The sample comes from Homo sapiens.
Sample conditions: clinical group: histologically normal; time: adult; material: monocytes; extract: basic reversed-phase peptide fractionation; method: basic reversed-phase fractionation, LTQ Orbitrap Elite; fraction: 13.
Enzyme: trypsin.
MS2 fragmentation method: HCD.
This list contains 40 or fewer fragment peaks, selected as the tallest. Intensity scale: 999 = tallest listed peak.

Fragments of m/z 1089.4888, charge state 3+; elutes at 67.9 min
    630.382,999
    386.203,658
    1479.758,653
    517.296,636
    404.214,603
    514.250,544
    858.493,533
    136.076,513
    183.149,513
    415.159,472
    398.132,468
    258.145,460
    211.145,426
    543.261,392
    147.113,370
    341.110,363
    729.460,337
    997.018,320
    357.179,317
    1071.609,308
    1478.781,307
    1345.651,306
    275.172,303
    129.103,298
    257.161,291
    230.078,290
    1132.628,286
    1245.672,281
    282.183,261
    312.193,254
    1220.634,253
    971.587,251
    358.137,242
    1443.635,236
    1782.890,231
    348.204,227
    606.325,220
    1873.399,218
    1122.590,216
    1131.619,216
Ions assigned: y1 +K 147.113; y2 +Q 275.172; y3 +E 404.214; y4 +L 517.296; y5 +L 630.382; y6 +V 729.460; y7 +E 858.493; y8 +I 971.587; y9 +C(+57.02) 1131.619; y10 +N 1245.672; b2 +DN 230.078; b3 +Q 358.137; b4 +G 415.159; b12 1443.635; y1-H2O 129.103; y2-H2O 257.161; y2-NH3 258.145; y3-H2O 386.203; b3-NH3 341.110; b4-NH3 398.132; int. PL-CO 183.149; int. PL 211.145; int. TPL 312.193; int. PLH 348.204; imm. Y 136.076; y9 M+1 1132.628
Best candidate: DNQGYTPLHWAC(+57.02)YN(+0.98)GNENC(+57.02)IEVLLEQK
Confidence: 80%
Also possible: DNQGYTPLHWAC(+57.02)YNGN(+0.98)ENC(+57.02)IEVLLEQK [15%]
These differ only in where the modification sits.
From protein: Serine/threonine-protein phosphatase 6 regulatory ankyrin repeat subunit B (ANKRD44, Q8N8A2)
Taxon: Homo sapiens